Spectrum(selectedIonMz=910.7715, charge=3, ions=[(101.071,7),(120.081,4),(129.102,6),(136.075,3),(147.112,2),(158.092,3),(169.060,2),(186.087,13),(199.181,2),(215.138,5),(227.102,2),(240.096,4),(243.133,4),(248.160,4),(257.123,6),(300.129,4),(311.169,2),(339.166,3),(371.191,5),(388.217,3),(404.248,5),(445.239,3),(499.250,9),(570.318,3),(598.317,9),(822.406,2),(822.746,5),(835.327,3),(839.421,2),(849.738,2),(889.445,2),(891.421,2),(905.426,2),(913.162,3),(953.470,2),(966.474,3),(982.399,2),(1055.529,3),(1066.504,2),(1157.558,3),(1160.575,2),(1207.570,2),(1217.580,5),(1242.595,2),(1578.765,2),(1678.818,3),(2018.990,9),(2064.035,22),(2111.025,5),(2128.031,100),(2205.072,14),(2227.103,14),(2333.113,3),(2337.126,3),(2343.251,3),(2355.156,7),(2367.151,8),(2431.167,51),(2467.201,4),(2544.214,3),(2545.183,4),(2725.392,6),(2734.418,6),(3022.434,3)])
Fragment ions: none
Proposed peptide: unidentified

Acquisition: Organisms in this study: Homo sapiens and Mus musculus. The sample: method: HCD, Orbitrap MS/MS peak list (MaxQuant). Enzymatic digestion was performed using trypsin. Processing: isotope clusters collapsed and converted to charge 1; other peaks left as measured.